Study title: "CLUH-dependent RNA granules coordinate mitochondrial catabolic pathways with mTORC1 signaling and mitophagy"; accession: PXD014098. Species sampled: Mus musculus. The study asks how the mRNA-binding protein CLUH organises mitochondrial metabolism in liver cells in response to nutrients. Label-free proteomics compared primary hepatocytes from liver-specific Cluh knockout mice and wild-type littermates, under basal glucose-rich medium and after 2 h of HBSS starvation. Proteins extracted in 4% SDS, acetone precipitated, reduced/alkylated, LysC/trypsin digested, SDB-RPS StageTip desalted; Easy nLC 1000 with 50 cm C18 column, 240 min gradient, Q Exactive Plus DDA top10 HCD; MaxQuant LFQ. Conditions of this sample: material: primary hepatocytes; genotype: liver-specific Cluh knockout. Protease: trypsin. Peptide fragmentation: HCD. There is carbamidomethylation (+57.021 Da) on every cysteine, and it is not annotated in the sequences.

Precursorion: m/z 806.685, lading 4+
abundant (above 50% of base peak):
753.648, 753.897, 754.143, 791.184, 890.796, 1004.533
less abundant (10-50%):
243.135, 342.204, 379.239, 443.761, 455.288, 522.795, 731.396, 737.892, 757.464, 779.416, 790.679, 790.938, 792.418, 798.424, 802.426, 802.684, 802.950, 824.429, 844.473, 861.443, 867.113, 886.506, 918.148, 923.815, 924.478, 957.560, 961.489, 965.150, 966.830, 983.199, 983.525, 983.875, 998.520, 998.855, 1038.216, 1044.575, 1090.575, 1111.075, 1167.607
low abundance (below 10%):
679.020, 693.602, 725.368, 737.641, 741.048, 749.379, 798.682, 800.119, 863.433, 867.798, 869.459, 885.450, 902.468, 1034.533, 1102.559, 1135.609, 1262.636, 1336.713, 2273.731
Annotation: 342.20 int VLE, 379.24 y7^2+, 443.76 y8^2+, 455.29 b4, 522.80 y10^2+, 679.02 y19^3+, 741.05 y21^3+, 753.65 y28^4+, 753.90 y28^4+ isotope, 754.14 y28^4+ 2nd isotope, 757.46 y7, 790.68 precursor-64^4+, 802.43 precursor-17^4+, 802.68 precursor-17^4+ isotope, 824.43 y23^3+, 867.11 y24^3+, 886.51 y8, 890.80 y25^3+, 923.82 y26^3+, 966.83 y27^3+, 1004.53 y28^3+, 1044.58 y10, 1090.58 b20^2+, 1102.56 y21-17^2+, 1111.08 y21^2+, 1135.61 y22-64^2+, 1167.61 y22^2+, 1262.64 b24^2+
Interpretation: LVLEVAQHLGESTVRTIAM[Oxidation]DGTEGLVRGQK (90%)
Mods: oxidation on M19 | Elemental formula: C137H235N41O46S | Share of listed intensity explained: 58% | Backbone bonds with an ion: 13 of 29 | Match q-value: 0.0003 | Order taken from the database: L1-V2, G10-E11, S12-D20, G21-T22, L25-K30